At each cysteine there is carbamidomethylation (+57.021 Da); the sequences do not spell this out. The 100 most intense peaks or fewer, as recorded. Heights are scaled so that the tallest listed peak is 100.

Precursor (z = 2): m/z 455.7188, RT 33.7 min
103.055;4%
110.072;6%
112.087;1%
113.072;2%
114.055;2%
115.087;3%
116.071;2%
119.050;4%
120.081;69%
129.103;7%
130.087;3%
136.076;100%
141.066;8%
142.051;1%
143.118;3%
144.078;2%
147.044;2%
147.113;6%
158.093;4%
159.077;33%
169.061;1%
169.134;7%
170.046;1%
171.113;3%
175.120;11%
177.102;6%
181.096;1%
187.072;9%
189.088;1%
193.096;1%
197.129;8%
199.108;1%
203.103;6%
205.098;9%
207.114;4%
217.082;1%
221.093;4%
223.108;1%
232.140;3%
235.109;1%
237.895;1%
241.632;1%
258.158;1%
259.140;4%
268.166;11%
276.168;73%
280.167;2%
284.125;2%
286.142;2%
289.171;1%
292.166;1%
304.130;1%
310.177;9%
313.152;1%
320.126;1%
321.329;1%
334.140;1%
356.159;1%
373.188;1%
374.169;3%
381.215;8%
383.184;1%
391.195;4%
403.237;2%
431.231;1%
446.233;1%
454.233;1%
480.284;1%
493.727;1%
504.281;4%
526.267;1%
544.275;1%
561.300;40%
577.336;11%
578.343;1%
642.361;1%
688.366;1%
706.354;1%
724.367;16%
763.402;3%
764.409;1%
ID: DAYGLDTR
How sure: 0.99
PTMs: none; Elemental formula: C38H59N11O15; Precursor error: +4.2 ppm; Intensity explained: 59%; Source protein: Protein translocase subunit SecD (secD, A0A0B7H0V4); Protein positions: 283-290
Peaks accounted for:
imm. R-NH3: 112.087
imm. Y: 136.076
internal-GL-CO: 143.118
y1-NH3: 158.093
a2: 159.077
b2-H2O: 169.061
internal-GL: 171.113
y1: 175.120
b2: 187.072
internal-DT-CO: 189.088
internal-YG-CO: 193.096
internal-AY-CO: 207.114
internal-DT: 217.082
internal-YG: 221.093
internal-AY: 235.109
y2-H2O: 258.158
y2-NH3: 259.140
y2: 276.168
internal-GLD: 286.142
y3-H2O: 373.188
y3-NH3: 374.169
y3: 391.195
y4: 504.281
y5-NH3: 544.275
y5: 561.300
y6-H2O: 706.354
y6: 724.367
Probable second peptide in the scan: FGEPVAYK, 2+, precursor 455.74. Ions: y1 147.113, b2 205.098, y2 310.177, b3 334.140, y3 381.215, y4 480.284, y5 577.336, y7 763.402

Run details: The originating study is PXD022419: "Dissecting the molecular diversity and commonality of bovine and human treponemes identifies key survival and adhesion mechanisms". Sample details: material: cell pellet. Proteins were cut into peptides with trypsin. Instrument | Q Exactive.